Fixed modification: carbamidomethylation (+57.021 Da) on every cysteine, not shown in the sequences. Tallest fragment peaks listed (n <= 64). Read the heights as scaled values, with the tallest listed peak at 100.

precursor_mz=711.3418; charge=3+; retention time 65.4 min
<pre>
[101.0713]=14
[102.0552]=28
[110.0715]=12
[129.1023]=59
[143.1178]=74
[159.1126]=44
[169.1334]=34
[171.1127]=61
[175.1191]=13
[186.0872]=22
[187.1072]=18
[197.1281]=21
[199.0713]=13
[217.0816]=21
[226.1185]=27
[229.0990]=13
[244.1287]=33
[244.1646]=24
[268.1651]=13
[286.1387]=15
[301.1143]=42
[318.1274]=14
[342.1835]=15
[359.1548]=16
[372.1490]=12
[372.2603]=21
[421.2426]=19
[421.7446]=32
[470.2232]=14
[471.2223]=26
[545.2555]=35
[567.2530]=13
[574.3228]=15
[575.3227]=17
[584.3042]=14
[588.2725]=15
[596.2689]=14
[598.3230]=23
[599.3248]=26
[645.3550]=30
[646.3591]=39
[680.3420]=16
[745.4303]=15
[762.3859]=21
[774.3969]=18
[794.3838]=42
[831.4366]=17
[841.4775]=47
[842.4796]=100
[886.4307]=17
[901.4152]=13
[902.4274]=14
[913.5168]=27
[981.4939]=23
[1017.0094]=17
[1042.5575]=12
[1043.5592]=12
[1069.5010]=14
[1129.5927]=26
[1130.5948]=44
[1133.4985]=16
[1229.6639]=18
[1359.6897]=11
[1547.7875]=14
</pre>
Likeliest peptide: SVDKDPMLLSGTHVM[Oxidation]EGSGR
Posterior probability: 90%
Also possible: none in contention
Modifications: oxidation on M15
Molecular formula: C87H146N26O32S2
Monoisotopic mass: 2131.0038 Da
Precursor mass error: -0.1 ppm
Explained intensity: 20%
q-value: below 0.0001
Source protein: Plasma membrane calcium-transporting ATPase 2 (Atp2b2, Q9R0K7)
Species: Mus musculus
Measured neutral mass: 2131.004 Da
Order not fixed by the main ion series: S1-V2, D3-D5, P6-M7, S10-G19
Ion assignments:
- y1, 175.1191
- y11, 1133.4985
- y11^2+, 567.2530
- y13^2+, 680.3420
- y15^2+, 794.3838
- b2, 187.1072
- b5, 545.2555
- b8, 886.4307
- y6-64, 588.2725
- y6-17^2+, 318.1274
- y11-64, 1069.5010
- y15-64^2+, 762.3859
- a2, 159.1126
- imm(E), 102.0552
- imm(H), 110.0715
Probably mixed in: VADGQISTEVSEAPVASDKPK [z=3] - b2 171.1127, y2 244.1646, b3 286.1387, y3 372.2603, b5 471.2223, y5 574.3228, b6 584.3042, y6 645.3550, y8 841.4775

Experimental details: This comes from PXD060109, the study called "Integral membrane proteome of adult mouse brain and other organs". Source species: Mus musculus. Conditions of this sample: genotype: wild type; material: forebrain; extract: integral membrane fraction (carbonate-extracted); time: adult. Digestion of the proteins employed trypsin.